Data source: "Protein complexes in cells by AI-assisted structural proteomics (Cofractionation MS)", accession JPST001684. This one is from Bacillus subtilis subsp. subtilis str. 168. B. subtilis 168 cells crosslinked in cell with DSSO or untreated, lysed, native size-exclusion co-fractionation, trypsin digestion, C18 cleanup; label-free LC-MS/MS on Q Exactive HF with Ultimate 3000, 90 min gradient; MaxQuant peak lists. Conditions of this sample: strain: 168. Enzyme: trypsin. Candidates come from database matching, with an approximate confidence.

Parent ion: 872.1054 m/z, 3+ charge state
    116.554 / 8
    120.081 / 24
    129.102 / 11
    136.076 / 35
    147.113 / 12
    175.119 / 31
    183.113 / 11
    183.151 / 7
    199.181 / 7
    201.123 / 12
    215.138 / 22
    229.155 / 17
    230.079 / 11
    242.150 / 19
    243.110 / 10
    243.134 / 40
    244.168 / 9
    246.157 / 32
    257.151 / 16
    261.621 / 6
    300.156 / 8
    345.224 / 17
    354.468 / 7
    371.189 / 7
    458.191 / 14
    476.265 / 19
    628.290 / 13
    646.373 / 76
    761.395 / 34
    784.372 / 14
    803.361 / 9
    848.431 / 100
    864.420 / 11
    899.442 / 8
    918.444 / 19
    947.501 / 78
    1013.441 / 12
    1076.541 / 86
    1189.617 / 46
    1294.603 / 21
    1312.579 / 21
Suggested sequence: IE(me)NQEGVDNIDAILEVSDGLMVAR
Conf.: 0.70
Other contenders: IENQE(me)GVDNIDAILEVSDGLMVAR, probability 0.15
Localization is not certain.
Protein's organism: Bacillus subtilis | Measured neutral mass: 2613.294 Da
What each peak is, assuming the first:
- y1, 175.119
- y2, 246.157
- y3, 345.224
- y4, 476.265
- y6, 646.373
- y7, 761.395
- y8, 848.431
- y9, 947.501
- y10, 1076.541
- y11, 1189.617
- b2, 257.151
- b3, 371.189
- b5, 628.290
- b7, 784.372
- b9, 1013.441
- b12, 1312.579
- b12-H2O, 1294.603
- a2, 229.155
- LE-CO internal, 215.138
- DN internal, 230.079
- NQ internal, 243.110
- LE internal, 243.134
- IDA internal, 300.156
- DNID internal, 458.191